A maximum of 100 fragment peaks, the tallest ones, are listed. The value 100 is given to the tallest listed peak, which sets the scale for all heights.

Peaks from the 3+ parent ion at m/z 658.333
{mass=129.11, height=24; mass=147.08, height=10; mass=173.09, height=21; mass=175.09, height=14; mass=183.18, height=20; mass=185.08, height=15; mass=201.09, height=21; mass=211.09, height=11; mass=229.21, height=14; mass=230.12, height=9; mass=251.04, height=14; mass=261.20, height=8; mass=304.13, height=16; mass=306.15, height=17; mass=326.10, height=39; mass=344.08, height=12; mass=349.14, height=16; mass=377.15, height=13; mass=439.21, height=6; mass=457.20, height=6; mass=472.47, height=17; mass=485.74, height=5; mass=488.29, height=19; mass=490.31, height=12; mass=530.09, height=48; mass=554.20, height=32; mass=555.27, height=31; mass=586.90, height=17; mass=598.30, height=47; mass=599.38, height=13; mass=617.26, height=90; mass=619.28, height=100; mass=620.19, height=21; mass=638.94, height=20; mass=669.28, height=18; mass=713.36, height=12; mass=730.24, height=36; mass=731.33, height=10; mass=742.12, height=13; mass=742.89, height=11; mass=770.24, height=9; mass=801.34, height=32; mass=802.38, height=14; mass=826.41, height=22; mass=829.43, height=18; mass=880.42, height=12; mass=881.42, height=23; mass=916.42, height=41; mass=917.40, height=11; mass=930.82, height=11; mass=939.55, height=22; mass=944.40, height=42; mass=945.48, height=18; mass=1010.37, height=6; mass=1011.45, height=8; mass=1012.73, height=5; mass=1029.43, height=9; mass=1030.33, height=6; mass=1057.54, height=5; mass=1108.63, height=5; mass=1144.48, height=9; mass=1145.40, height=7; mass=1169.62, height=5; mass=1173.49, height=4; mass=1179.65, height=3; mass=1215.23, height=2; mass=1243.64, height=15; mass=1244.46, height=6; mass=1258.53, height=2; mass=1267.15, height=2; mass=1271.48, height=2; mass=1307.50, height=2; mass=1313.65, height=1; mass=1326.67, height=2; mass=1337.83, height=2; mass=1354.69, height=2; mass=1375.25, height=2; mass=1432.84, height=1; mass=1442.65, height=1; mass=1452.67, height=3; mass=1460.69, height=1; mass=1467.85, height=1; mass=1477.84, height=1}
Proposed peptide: RM[Oxidation]LAMPLDLDALSPEER
P(correct): 0.75
Could also be: RMLAM[Oxidation]PLDLDALSPEER (confidence 0.25)
From protein: Large ribosomal subunit protein mL55 (Mrpl55, Q9CZ83)
Measured neutral mass: 1971.977 Da
Peak assignments, assuming the first: 619.28 [b5]; 617.26 [y5]; 530.09 [y4]; 944.40 [b8]; 916.42 [y8]; 730.24 [y6]; 801.34 [y7]; 129.11 [a1]; 826.41 [b15-H2O++ or y15-H2O++]; 620.19 [b5 isotope]; 488.29 [b4]; 829.43 [b7]; 945.48 [b8 isotope]; 586.90 [b10++]; 304.13 [y2 or b2]; 1243.64 [b11]; 802.38 [y7 isotope]; 175.09 [y1]; 713.36 [y6-NH3 or b13-H2O++]; 917.40 [y8 isotope]; 731.33 [y6 isotope]; 1029.43 [y9]; 1144.48 [y10]; 1011.45 [y9-H2O]; 1145.40 [y10 isotope]; 1030.33 [y9 isotope]; 1244.46 [b11 isotope]; 1057.54 [b9]; 1354.69 [y12]

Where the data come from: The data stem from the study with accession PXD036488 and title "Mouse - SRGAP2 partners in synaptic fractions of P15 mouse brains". The sample originates from Mus musculus. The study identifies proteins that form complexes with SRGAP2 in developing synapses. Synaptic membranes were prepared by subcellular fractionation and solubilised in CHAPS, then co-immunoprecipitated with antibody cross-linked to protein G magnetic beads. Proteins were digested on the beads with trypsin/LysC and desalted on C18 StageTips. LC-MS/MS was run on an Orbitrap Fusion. Recorded for this sample: strain: Swiss; material: brain synaptic membrane fraction; time: postnatal day 15; extract: co-immunoprecipitation, on-bead tryptic digest. Digestion enzyme: trypsin. Which instrument and fragmentation? Orbitrap Fusion and HCD. The fragment scans are low resolution (about ±0.5 m/z).